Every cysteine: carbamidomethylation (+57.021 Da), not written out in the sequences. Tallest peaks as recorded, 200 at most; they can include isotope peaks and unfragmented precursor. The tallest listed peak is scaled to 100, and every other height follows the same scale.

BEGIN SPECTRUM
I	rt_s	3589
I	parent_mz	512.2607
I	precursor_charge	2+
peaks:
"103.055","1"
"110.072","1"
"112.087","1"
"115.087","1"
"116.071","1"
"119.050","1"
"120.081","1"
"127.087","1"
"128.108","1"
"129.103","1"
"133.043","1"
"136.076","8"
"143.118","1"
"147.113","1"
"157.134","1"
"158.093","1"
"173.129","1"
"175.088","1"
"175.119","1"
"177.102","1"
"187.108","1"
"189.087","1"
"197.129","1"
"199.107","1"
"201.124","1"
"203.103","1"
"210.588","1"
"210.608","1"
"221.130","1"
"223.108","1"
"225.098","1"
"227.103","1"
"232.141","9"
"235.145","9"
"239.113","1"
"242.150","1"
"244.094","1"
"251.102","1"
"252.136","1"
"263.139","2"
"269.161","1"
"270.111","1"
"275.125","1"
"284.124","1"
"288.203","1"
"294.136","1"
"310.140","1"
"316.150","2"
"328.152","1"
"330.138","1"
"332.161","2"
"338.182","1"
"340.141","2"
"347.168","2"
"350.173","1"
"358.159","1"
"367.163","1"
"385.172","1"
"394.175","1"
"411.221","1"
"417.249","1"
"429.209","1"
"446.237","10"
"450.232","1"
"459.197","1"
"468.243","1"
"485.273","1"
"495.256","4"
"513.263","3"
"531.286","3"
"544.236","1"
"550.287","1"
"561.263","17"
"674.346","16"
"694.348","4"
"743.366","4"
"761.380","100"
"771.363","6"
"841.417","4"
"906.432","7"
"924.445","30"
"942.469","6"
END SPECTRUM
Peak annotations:
175.12 → y1 +R
232.14 → y2 +G
347.17 → y3 +D
446.24 → y4 +V
561.26 → y5 +D
674.35 → y6 +L
761.38 → y7 +S
924.45 → y8 +Y
263.14 → b2 +VY
350.17 → b3 +S
158.09 → y1-NH3
330.14 → y3-NH3
429.21 → y4-NH3
544.24 → y5-NH3
743.37 → y7-H2O
906.43 → y8-H2O
332.16 → b3-H2O
235.15 → a2
173.13 → internal-SL-CO
201.12 → internal-SL
223.11 → internal-YS-CO
251.10 → internal-YS
316.15 → internal-SLD
112.09 → immonium R-NH3
136.08 → immonium Y
Ranking:
* VYSLDVDGR | confident
Modifications: none; Precursor mass error: +3.5 ppm; Intensity explained: 81%; Backbone bonds with an ion: 8 of 8; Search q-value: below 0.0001; Stretches of unproven order: none

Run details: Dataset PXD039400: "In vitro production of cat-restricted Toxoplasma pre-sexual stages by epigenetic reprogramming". The study's record names Homo sapiens and Toxoplasma gondii RH. The sample: strain: RH AP2XII-1 mAID / AP2XI-2 mAID; material: infected human foreskin fibroblast cells; genotype: AP2XII-1 and AP2XI-2 conditional double knockdown (auxin-inducible degron); treatment: indole-3-acetic acid (AP2 depletion); time: 48 h; medium: DMEM with 10% fetal bovine serum. Protein digestion was performed with trypsin. The instrument used was Q Exactive HF.